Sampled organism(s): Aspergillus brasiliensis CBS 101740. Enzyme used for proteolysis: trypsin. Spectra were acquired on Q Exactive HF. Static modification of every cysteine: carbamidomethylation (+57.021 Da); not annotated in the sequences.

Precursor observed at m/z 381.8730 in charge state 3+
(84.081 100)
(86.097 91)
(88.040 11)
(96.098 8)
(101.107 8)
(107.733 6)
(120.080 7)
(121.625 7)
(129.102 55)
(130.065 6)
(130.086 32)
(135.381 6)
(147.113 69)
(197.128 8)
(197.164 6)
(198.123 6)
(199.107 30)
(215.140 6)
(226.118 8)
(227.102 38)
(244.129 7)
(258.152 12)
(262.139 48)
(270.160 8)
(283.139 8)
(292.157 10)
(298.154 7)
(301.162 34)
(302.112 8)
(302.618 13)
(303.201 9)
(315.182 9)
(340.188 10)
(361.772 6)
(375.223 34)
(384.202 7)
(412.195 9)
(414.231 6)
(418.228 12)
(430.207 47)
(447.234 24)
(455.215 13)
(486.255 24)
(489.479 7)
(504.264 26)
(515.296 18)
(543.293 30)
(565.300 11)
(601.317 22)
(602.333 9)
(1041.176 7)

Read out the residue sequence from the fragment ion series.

The precursor has m/z 381.8730 and charge 3+, which gives a neutral mass of 1142.597 Da.

y series (read from the C-terminus; start 19.018, water plus a proton):
y1 147.113: +128.095 = K
y2 262.139: +115.026 = D
y3 375.223: +113.084 = L/I
y4 504.264: +129.041 = E
y5 601.317: +97.053 = P
Step from the last y ion to MH+: 542.29 = unidentified residues

In the b series, reading runs from the N-terminus and begins at a proton (1.007):
b2 315.182: +314.175 = possibly K + W
b3 430.207: +115.025 = D
b4 543.293: +113.086 = L/I

These steps get as far as {314.175}DLPELDK, leaving the gaps open. Each L may be isoleucine.

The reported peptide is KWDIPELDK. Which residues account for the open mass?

Gap 314.175 -> KW (314.174)
Whole peptide: calculated 1142.597 Da, measured 1142.597.

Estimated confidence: confident
What each peak is:
147.113,y1
262.139,y2
375.223,y3
504.264,y4
601.317,y5
301.162,y5^2
315.182,b2
430.207,b3
543.293,b4
129.102,y1-H2O
130.086,y1-NH3
244.129,y2-H2O
486.255,y4-H2O
292.157,y5-H2O^2
298.154,b2-NH3
412.195,b3-H2O
101.107,a1
515.296,a4
199.107,int PE-CO
227.102,int PE
302.112,int WD
340.188,int IPE
455.215,int DIPE
84.081,imm(K-NH3)
86.097,imm(L/I)
88.040,imm(D)